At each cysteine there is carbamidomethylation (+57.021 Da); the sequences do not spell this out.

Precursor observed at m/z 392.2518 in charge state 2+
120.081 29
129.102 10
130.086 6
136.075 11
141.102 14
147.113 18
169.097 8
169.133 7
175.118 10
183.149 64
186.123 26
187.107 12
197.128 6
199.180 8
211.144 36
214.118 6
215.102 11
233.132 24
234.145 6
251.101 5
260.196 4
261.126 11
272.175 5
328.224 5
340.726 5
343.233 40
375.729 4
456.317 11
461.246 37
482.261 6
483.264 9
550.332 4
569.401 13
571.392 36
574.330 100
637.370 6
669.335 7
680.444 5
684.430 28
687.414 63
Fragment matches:
147.113 y1+
343.233 y3+
456.317 y4+
569.401 y5+
684.430 y6+
215.102 b2+
129.102 y1-H2O+
130.086 y1-NH3+
187.107 a2+
Possible sequences: {"VDILPVK": "99%"}
Formula: C37H66N8O10
Theoretical neutral mass: 782.4902 Da
Explained intensity: 21%
Cleavages seen: 5 of 6
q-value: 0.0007
Measured neutral mass: 782.489 Da

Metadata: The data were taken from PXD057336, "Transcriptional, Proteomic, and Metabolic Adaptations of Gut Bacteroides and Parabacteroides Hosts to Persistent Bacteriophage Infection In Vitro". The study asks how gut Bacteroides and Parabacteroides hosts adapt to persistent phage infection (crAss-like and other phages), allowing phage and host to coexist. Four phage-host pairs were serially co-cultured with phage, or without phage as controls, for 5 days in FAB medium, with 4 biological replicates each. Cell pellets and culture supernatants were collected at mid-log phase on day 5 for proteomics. Digestion: trypsin. Precursors were fragmented using HCD; instrument: Orbitrap Exploris 480.